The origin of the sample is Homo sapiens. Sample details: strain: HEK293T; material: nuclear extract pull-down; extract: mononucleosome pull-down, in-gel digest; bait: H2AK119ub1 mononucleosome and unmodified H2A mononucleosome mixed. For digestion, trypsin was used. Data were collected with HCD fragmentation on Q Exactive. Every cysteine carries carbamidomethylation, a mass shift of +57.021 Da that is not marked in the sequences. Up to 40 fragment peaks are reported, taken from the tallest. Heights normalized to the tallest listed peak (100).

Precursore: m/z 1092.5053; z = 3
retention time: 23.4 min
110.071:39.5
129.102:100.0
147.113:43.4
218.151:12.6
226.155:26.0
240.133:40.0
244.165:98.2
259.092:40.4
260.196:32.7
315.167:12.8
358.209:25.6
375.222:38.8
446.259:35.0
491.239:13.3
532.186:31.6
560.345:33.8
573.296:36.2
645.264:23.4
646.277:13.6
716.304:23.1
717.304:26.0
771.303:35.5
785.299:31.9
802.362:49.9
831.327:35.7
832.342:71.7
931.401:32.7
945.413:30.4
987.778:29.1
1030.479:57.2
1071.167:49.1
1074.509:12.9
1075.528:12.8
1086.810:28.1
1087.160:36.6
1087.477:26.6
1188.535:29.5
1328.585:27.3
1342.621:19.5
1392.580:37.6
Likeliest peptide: GSLGSQGAKDEPEEELQKGM(ox)GTVEGGDQSNPK
How sure: highly likely
Other candidates: none found
Modifications: oxidation on M20; Share of listed intensity explained: 48%; Bonds covered: 10 of 31; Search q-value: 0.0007; Organism: Homo sapiens; Residues whose order the peaks leave open: G1-G4, S5-E11, P12-K18, G19-M20, G21-V23, G25-D27, Q28-S29
Peak identities: 129.10 y1-H2O, 147.11 y1, 226.16 y2-H2O, 240.13 b3-H2O, 244.17 y2, 315.17 b4, 358.21 y3, 573.30 y5, 802.36 y8, 931.40 y9, 1030.48 b11, 1071.17 precursor-CH4SO 3+, 1086.81 precursor-NH3 3+, 1188.54 y12, 1392.58 y14